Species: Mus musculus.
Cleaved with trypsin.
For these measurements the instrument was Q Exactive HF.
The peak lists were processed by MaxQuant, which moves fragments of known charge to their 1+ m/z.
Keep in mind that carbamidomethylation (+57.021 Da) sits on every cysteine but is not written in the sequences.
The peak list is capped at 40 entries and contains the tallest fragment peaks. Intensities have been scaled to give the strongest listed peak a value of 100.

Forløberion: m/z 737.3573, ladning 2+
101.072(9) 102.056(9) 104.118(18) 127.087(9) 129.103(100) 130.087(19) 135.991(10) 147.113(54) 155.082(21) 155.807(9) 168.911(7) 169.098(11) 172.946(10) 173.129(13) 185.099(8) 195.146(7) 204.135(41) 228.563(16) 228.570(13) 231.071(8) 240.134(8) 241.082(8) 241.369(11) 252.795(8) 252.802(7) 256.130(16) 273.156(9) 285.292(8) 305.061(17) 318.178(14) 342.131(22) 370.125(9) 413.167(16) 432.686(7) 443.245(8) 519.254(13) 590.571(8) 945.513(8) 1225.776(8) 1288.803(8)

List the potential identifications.
- GPTDWRLENSNGK [0.99]

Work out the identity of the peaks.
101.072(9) [unassigned] 102.056(9) [imm E] 104.118(18) [unassigned] 127.087(9) [a2] 129.103(100) [y1-H2O] 130.087(19) [y1-NH3] 135.991(10) [unassigned] 147.113(54) [y1] 155.082(21) [b2] 155.807(9) [unassigned] 168.911(7) [unassigned] 169.098(11) [unassigned] 172.946(10) [unassigned] 173.129(13) [unassigned] 185.099(8) [unassigned] 195.146(7) [unassigned] 204.135(41) [y2] 228.563(16) [unassigned] 228.570(13) [unassigned] 231.071(8) [unassigned] 240.134(8) [unassigned] 241.082(8) [unassigned] 241.369(11) [unassigned] 252.795(8) [unassigned] 252.802(7) [unassigned] 256.130(16) [b3] 273.156(9) [unassigned] 285.292(8) [unassigned] 305.061(17) [unassigned] 318.178(14) [y3] 342.131(22) [unassigned] 370.125(9) [unassigned] 413.167(16) [unassigned] 432.686(7) [unassigned] 443.245(8) [unassigned] 519.254(13) [y5] 590.571(8) [unassigned] 945.513(8) [unassigned] 1225.776(8) [unassigned] 1288.803(8) [unassigned]

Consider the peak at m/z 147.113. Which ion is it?
The ion at m/z 147.113 is y1, corresponding to the last residue (K), charge 1+.

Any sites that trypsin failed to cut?
Number missed: 1, directly after R6.

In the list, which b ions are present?
b2 and b3.

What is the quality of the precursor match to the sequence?
Using the theoretical m/z of 737.3577, one obtains an error of -0.5 ppm.